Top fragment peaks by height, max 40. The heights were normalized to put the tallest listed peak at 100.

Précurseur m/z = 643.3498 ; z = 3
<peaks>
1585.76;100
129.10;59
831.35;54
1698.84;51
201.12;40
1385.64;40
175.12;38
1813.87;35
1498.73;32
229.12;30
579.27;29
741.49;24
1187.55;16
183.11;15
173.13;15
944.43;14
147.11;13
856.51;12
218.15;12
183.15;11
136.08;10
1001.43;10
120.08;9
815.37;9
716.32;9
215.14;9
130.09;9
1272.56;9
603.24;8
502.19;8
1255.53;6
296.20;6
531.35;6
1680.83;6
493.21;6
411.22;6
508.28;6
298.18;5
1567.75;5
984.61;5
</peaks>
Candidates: {"DRDDTIDLKDPISLIAK": 0.99}
PTMs: none; Precursor error: +0.7 ppm; Share of listed intensity explained: 38%; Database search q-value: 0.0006; Source protein: MOG interacting and ectopic P-granules protein 1 (LOC118274644, A0A2H1V2N8); Organism: Spodoptera frugiperda; Observed mass: 1927.028 Da
Fragment matches:
<peaks>
1585.76;100 <unassigned>
129.10;59 <y1-H2O>
831.35;54 <b7>
1698.84;51 <unassigned>
201.12;40 <y2-NH3>
1385.64;40 <unassigned>
175.12;38 <unassigned>
1813.87;35 <unassigned>
1498.73;32 <unassigned>
229.12;30 <unassigned>
579.27;29 <unassigned>
741.49;24 <y7>
1187.55;16 <b10>
183.11;15 <unassigned>
173.13;15 <unassigned>
944.43;14 <b8>
147.11;13 <y1>
856.51;12 <y8>
218.15;12 <y2>
183.15;11 <unassigned>
136.08;10 <unassigned>
1001.43;10 <unassigned>
120.08;9 <unassigned>
815.37;9 <unassigned>
716.32;9 <b6>
215.14;9 <unassigned>
130.09;9 <y1-NH3>
1272.56;9 <unassigned>
603.24;8 <b5>
502.19;8 <b4>
1255.53;6 <unassigned>
296.20;6 <unassigned>
531.35;6 <y5>
1680.83;6 <unassigned>
493.21;6 <unassigned>
411.22;6 <unassigned>
508.28;6 <unassigned>
298.18;5 <int. PIS>
1567.75;5 <unassigned>
984.61;5 <y9>
</peaks>

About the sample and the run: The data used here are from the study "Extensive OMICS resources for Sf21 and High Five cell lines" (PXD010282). The study covers Spodoptera frugiperda and Trichoplusia ni. Conditions of this sample: strain: Sf21; material: cells; extract: tryptic peptides, high pH reversed-phase prefractionated; method: MaxQuant Andromeda peak list, HCD FTMS. Digested with trypsin. These are deconvoluted peaks, so an ion of higher charge, the precursor included, can appear at its 1+ m/z.